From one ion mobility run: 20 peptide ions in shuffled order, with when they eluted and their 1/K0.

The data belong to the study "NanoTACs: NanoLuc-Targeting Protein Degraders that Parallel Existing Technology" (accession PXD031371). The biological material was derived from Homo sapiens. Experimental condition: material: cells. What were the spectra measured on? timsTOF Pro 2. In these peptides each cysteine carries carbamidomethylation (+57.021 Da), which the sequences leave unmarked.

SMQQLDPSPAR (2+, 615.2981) RT 45.0 min; 1/K0 = 0.881
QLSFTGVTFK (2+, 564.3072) RT 80.2 min; 1/K0 = 0.862
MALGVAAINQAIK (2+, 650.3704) RT 84.1 min; 1/K0 = 0.962
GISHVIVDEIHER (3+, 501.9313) RT 57.1 min; 1/K0 = 0.789
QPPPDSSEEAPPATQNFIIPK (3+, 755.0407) RT 78.9 min; 1/K0 = 0.981
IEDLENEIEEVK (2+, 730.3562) RT 80.4 min; 1/K0 = 0.986
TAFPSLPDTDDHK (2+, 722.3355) RT 61.1 min; 1/K0 = 0.961
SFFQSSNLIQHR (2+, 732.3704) RT 64.4 min; 1/K0 = 1.004
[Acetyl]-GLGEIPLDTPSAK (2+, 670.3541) RT 69.5 min; 1/K0 = 0.907
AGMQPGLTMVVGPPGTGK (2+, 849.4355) RT 80.9 min; 1/K0 = 1.043
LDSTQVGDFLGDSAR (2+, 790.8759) RT 81.7 min; 1/K0 = 1.008
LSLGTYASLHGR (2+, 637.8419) RT 59.1 min; 1/K0 = 0.978
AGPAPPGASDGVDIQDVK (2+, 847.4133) RT 64.5 min; 1/K0 = 1.035
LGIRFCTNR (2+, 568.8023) RT 51.8 min; 1/K0 = 0.875
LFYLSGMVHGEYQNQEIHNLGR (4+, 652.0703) RT 86.5 min; 1/K0 = 0.924
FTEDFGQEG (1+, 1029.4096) RT 61.5 min; 1/K0 = 1.408
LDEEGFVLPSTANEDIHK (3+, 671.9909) RT 77.8 min; 1/K0 = 0.881
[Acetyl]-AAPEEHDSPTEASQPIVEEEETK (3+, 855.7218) RT 66.2 min; 1/K0 = 0.950
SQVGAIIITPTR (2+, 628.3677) RT 66.7 min; 1/K0 = 0.907
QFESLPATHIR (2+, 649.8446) RT 54.2 min; 1/K0 = 0.966